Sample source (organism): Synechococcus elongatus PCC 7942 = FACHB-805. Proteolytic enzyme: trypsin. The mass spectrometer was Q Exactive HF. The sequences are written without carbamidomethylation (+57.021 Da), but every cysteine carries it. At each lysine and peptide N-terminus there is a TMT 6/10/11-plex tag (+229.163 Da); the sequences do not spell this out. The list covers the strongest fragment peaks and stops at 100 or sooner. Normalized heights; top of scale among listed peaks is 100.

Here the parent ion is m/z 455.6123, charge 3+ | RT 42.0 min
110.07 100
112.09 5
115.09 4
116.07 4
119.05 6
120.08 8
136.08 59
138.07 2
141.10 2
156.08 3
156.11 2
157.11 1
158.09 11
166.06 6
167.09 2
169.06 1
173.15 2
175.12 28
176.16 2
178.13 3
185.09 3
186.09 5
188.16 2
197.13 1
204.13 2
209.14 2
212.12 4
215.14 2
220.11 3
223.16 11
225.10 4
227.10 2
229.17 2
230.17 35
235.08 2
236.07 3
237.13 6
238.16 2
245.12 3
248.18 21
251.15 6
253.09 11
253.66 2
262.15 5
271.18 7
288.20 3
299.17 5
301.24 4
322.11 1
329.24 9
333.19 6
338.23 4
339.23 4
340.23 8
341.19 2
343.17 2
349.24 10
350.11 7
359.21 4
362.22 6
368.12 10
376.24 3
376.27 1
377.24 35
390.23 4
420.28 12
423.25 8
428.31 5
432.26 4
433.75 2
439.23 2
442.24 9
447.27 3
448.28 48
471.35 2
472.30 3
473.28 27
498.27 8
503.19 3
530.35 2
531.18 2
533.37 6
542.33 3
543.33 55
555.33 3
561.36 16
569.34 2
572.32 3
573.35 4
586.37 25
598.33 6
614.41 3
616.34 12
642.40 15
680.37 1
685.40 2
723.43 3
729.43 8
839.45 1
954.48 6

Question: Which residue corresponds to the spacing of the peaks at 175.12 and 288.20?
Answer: gap=113.08; residue=leucine or isoleucine (L/I); residue mass=113.08

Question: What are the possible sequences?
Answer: VVDVHIGQIR, probability 99%

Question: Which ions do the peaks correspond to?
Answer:
110.07	imm. H
112.09	imm. R-NH3
157.11	y1-H2O
158.09	y1-NH3
175.12	y1
230.17	whole tag
271.18	y2-NH3
288.20	y2
299.17	internal IGQ
301.24	a1
329.24	b1
362.22	y6(2+)
390.23	b5(2+)
428.31	b2
473.28	y4
543.33	b3
569.34	y5-NH3
586.37	y5
614.41	a4
642.40	b4
723.43	y6

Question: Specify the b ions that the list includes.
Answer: b1, b2, b3, b4 and b5.